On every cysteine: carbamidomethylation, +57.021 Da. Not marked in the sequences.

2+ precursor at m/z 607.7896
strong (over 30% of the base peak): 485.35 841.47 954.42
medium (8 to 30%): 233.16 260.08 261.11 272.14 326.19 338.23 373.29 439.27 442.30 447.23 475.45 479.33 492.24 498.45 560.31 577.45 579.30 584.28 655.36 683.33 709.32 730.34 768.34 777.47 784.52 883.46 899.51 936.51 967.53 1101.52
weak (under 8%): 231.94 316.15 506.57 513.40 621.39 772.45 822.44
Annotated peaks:
492.24  y4
621.39  y5 +E
768.34  y6 +F
883.46  y7 +D
442.30  y7(2+)
954.42  y8 +A
1101.52  y9 +F
261.11  b2 +LF
447.23  b4 +AD
967.53  b8
233.16  a2
Putative IDs:
1. LFADFEEDTK [0.99]
Chemical formula: C55H79N11O20 | Bonds covered: 7 of 9 | Precursor neutral mass: 1213.565 Da | Order taken from the database: E7-D8, T9-K10

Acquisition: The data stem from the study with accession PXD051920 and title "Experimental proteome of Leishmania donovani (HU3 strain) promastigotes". The sample derives from Leishmania donovani. Experimental condition: strain: HU3; material: promastigote cells; time: mid-logarithmic growth phase; medium: RPMI with 10% fetal bovine serum and hemin. The digest was prepared with trypsin. The experiment used LTQ Orbitrap Velos as its mass spectrometer. Fragment m/z values are accurate only to about 0.5.